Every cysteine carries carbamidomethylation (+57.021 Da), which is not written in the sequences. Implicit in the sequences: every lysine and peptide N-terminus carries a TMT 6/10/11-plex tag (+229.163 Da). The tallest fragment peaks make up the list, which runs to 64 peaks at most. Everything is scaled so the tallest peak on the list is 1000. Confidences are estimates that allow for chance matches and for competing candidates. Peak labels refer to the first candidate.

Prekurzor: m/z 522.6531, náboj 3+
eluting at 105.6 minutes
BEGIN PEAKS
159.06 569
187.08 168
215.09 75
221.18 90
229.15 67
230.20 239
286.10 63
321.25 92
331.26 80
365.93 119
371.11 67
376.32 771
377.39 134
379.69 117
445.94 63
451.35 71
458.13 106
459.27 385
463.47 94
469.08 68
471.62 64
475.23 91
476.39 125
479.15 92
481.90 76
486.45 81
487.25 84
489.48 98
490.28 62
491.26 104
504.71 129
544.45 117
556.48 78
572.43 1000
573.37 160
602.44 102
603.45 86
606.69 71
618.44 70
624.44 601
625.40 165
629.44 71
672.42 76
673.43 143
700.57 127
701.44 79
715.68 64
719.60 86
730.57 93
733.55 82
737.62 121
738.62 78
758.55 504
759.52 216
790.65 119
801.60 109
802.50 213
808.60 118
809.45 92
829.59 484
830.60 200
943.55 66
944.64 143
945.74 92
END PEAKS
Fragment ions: 572.43 b3; 376.32 y1; 624.44 y3; 159.06 imm. W; 758.55 b4; 829.59 b5; 459.27 b2; 759.52 b4 M+1; 830.60 b5 M+1; 625.40 y3 M+1; 573.37 b3 M+1; 377.39 y1 M+1; 737.62 y4; 808.60 y5; 379.69 b4++; 544.45 a3; 331.26 b1; 618.44 y8++
Possible peptides:
#1 TQLWALTFK | 0.99
PTMs: only the fixed ones
Molecular formula: C70[13C]8H122N14[15N]2O17
Calculated mass: 1564.9383 Da
Bond coverage: 7 of 8
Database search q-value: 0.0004
Source protein: Mediator of RNA polymerase II transcription subunit 23 (MED23, Q9ULK4)
Measured neutral mass: 1564.937 Da

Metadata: Source species: Homo sapiens. Digestion: trypsin. Fragment spectra were generated by HCD and measured on Orbitrap Fusion. Low-resolution MS/MS; allow 0.5 m/z on fragment masses.